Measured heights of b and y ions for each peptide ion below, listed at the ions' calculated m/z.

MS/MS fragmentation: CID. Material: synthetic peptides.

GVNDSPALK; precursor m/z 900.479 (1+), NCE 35
260.197 ; intensité 4.8 <y2> / 271.140 ; intensité 0.3 <b3> / 331.234 ; intensité 4.7 <y3> / 386.167 ; intensité 1.9 <b4> / 428.287 ; intensité 100.0 <y4> / 473.199 ; intensité 8.3 <b5> / 515.319 ; intensité 84.6 <y5> / 570.252 ; intensité 3.0 <b6> / 630.346 ; intensité 12.9 <y6> / 641.289 ; intensité 12.6 <b7> /
744.389 ; intensité 28.8 <y7> / 754.373 ; intensité 47.2 <b8> / 843.457 ; intensité 1.6 <y8>

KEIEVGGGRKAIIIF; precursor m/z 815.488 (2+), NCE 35
258.145 ; intensité 1.1 <b2> / 279.170 ; intensité 0.6 <y2> / 357.195 ; intensité 1.2 <b7^2> / 371.229 ; intensité 2.1 <b3> / 392.254 ; intensité 0.2 <y3> / 459.300 ; intensité 0.1 <y8^2> / 500.271 ; intensité 3.0 <b4> / 505.338 ; intensité 0.4 <y4> / 516.322 ; intensité 0.2 <y10^2> / 527.804 ; intensité 0.6 <b10^2> /
563.322 ; intensité 2.6 <b11^2> / 565.856 ; intensité 1.1 <y11^2> / 576.376 ; intensité 0.4 <y5> / 599.340 ; intensité 4.8 <b5> / 619.864 ; intensité 17.5 <b12^2> / 630.377 ; intensité 0.8 <y12^2> / 656.361 ; intensité 1.5 <b6> / 676.406 ; intensité 55.4 <b13^2> / 686.919 ; intensité 9.1 <y13^2> / 704.471 ; intensité 1.5 <y6> /
713.383 ; intensité 0.8 <b7> / 732.948 ; intensité 100.0 <b14^2> / 751.440 ; intensité 11.0 <y14^2> / 770.404 ; intensité 1.1 <b8> / 860.572 ; intensité 0.5 <y7> / 917.593 ; intensité 1.0 <y8> / 926.505 ; intensité 1.8 <b9> / 974.615 ; intensité 2.9 <y9> / 1031.636 ; intensité 16.4 <y10> / 1054.600 ; intensité 2.6 <b10> /
1125.637 ; intensité 2.7 <b11> / 1130.704 ; intensité 8.6 <y11> / 1238.722 ; intensité 4.5 <b12> / 1259.747 ; intensité 3.3 <y12> / 1351.806 ; intensité 2.1 <b13> / 1372.831 ; intensité 2.5 <y13> / 1464.890 ; intensité 0.1 <b14> / 1501.874 ; intensité 0.4 <y14>

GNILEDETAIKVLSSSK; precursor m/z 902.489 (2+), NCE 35
285.156 ; intensité 15.3 <b3> / 321.177 ; intensité 10.5 <y3> / 398.240 ; intensité 8.7 <b4> / 408.209 ; intensité 37.6 <y4> / 431.274 ; intensité 0.7 <y8^2> / 517.316 ; intensité 1.8 <y10^2> / 521.293 ; intensité 44.4 <y5> / 527.282 ; intensité 9.8 <b5> / 581.838 ; intensité 6.3 <y11^2> / 592.812 ; intensité 0.4 <b11^2> /
620.361 ; intensité 49.9 <y6> / 639.351 ; intensité 13.4 <y12^2> / 642.309 ; intensité 11.4 <b6> / 642.346 ; intensité 11.4 <b12^2> / 698.888 ; intensité 2.1 <b13^2> / 703.872 ; intensité 25.1 <y13^2> / 742.404 ; intensité 7.7 <b14^2> / 748.456 ; intensité 90.9 <y7> / 760.414 ; intensité 93.1 <y14^2> / 771.352 ; intensité 16.4 <b7> /
785.920 ; intensité 2.2 <b15^2> / 816.956 ; intensité 47.8 <y15^2> / 829.436 ; intensité 3.4 <b16^2> / 861.540 ; intensité 57.2 <y8> / 872.400 ; intensité 8.0 <b8> / 873.978 ; intensité 7.2 <y16^2> / 932.578 ; intensité 52.4 <y9> / 943.437 ; intensité 15.8 <b9> / 1033.625 ; intensité 72.6 <y10> / 1056.521 ; intensité 32.0 <b10> /
1162.668 ; intensité 69.1 <y11> / 1184.616 ; intensité 2.8 <b11> / 1277.695 ; intensité 100.0 <y12> / 1283.684 ; intensité 42.7 <b12> / 1396.768 ; intensité 29.6 <b13> / 1406.737 ; intensité 89.6 <y13> / 1483.800 ; intensité 7.9 <b14> / 1519.821 ; intensité 28.3 <y14> / 1570.832 ; intensité 3.6 <b15> / 1632.905 ; intensité 1.1 <y15> /
1657.864 ; intensité 2.9 <b16>

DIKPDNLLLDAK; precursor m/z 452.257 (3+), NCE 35
147.113 ; intensité 1.0 <y1> / 167.092 ; intensité 0.1 <y3^2> / 179.110 ; intensité 0.1 <b3^2> / 218.150 ; intensité 12.9 <y2> / 223.634 ; intensité 1.4 <y4^2> / 229.118 ; intensité 7.4 <b2> / 280.176 ; intensité 17.6 <y5^2> / 285.150 ; intensité 0.2 <b5^2> / 333.177 ; intensité 9.9 <y3> / 336.718 ; intensité 7.0 <y6^2> /
342.172 ; intensité 5.8 <b6^2> / 357.213 ; intensité 2.7 <b3> / 393.740 ; intensité 1.4 <y7^2> / 398.714 ; intensité 63.4 <b7^2> / 446.261 ; intensité 100.0 <y4> / 451.253 ; intensité 0.1 <y8^2> / 455.256 ; intensité 0.2 <b8^2> / 499.779 ; intensité 1.8 <y9^2> / 559.345 ; intensité 75.7 <y5> / 563.827 ; intensité 39.5 <y10^2> /
569.293 ; intensité 8.5 <b5> / 569.311 ; intensité 8.5 <b10^2> / 604.830 ; intensité 0.4 <b11^2> / 620.369 ; intensité 1.0 <y11^2> / 672.429 ; intensité 3.4 <y6> / 683.336 ; intensité 37.5 <b6> / 786.472 ; intensité 0.1 <y7> / 796.420 ; intensité 35.4 <b7> / 909.504 ; intensité 2.0 <b8>

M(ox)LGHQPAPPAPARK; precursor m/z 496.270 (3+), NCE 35
147.113 ; intensité 0.6 <y1> / 152.111 ; intensité 0.1 <y2^2> / 228.107 ; intensité 0.5 <b4^2> / 236.156 ; intensité 1.8 <y4^2> / 261.127 ; intensité 1.3 <b2> / 271.674 ; intensité 0.5 <y5^2> / 292.136 ; intensité 0.9 <b5^2> / 303.214 ; intensité 0.5 <y2> / 318.148 ; intensité 0.9 <b3> / 320.200 ; intensité 5.0 <y6^2> /
340.663 ; intensité 4.6 <b6^2> / 368.727 ; intensité 100.0 <y7^2> / 374.251 ; intensité 0.8 <y3> / 376.181 ; intensité 33.8 <b7^2> / 404.245 ; intensité 2.9 <y8^2> / 424.708 ; intensité 17.0 <b8^2> / 452.772 ; intensité 4.7 <y9^2> / 455.207 ; intensité 1.6 <b4> / 471.304 ; intensité 13.8 <y4> / 473.234 ; intensité 6.7 <b9^2> /
508.753 ; intensité 4.2 <b10^2> / 516.801 ; intensité 1.3 <y10^2> / 542.341 ; intensité 3.3 <y5> / 557.279 ; intensité 1.1 <b11^2> / 583.266 ; intensité 4.9 <b5> / 585.331 ; intensité 2.1 <y11^2> / 613.841 ; intensité 8.6 <y12^2> / 639.394 ; intensité 26.6 <y6> / 670.383 ; intensité 8.4 <y13^2> / 670.848 ; intensité 8.4 <b13^2> /
680.318 ; intensité 6.6 <b6> / 736.446 ; intensité 30.6 <y7> / 751.356 ; intensité 55.0 <b7> / 807.484 ; intensité 1.2 <y8> / 848.408 ; intensité 0.7 <b8> / 904.536 ; intensité 0.4 <y9> / 1016.498 ; intensité 0.4 <b10> / 1032.595 ; intensité 0.1 <y10>

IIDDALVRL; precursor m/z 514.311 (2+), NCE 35
227.175 ; intensité 24.5 <b2> / 286.200 ; intensité 0.3 <y5^2> / 288.203 ; intensité 19.9 <y2> / 342.202 ; intensité 6.3 <b3> / 387.271 ; intensité 18.7 <y3> / 401.227 ; intensité 4.6 <y7^2> / 448.764 ; intensité 90.8 <b8^2> / 457.229 ; intensité 7.6 <b4> / 457.769 ; intensité 5.6 <y8^2> / 500.355 ; intensité 16.4 <y4> /
528.266 ; intensité 7.0 <b5> / 571.393 ; intensité 7.7 <y5> / 641.350 ; intensité 10.4 <b6> / 686.420 ; intensité 9.5 <y6> / 740.419 ; intensité 11.8 <b7> / 801.446 ; intensité 100.0 <y7> / 896.520 ; intensité 7.9 <b8> / 914.531 ; intensité 4.4 <y8>

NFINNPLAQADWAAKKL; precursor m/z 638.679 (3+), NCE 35
230.168 ; intensité 0.1 <y4^2> / 260.197 ; intensité 0.3 <y2> / 262.119 ; intensité 6.5 <b2> / 265.687 ; intensité 0.1 <y5^2> / 358.726 ; intensité 2.4 <y6^2> / 375.203 ; intensité 6.8 <b3> / 388.292 ; intensité 0.1 <y3> / 416.240 ; intensité 0.2 <y7^2> / 451.758 ; intensité 0.4 <y8^2> / 459.329 ; intensité 0.1 <y4> /
489.246 ; intensité 0.7 <b4> / 515.788 ; intensité 0.5 <y9^2> / 530.366 ; intensité 0.6 <y5> / 551.306 ; intensité 1.5 <y10^2> / 603.289 ; intensité 1.5 <b5> / 607.848 ; intensité 1.4 <y11^2> / 656.375 ; intensité 5.0 <y12^2> / 700.341 ; intensité 0.2 <b6> / 713.396 ; intensité 5.9 <y13^2> / 716.445 ; intensité 0.9 <y6> /
770.418 ; intensité 51.3 <y14^2> / 813.425 ; intensité 0.3 <b7> / 826.960 ; intensité 100.0 <y15^2> / 827.920 ; intensité 34.8 <b15^2> / 831.472 ; intensité 0.5 <y7> / 884.462 ; intensité 0.5 <b8> / 891.968 ; intensité 1.0 <b16^2> / 900.494 ; intensité 1.4 <y16^2> / 902.509 ; intensité 0.4 <y8> / 1012.521 ; intensité 0.1 <b9> /
1030.568 ; intensité 0.2 <y9> / 1083.558 ; intensité 0.1 <b10> / 1101.605 ; intensité 0.1 <y10> / 1198.585 ; intensité 0.6 <b11> / 1425.785 ; intensité 0.1 <y13> / 1526.739 ; intensité 0.1 <b14>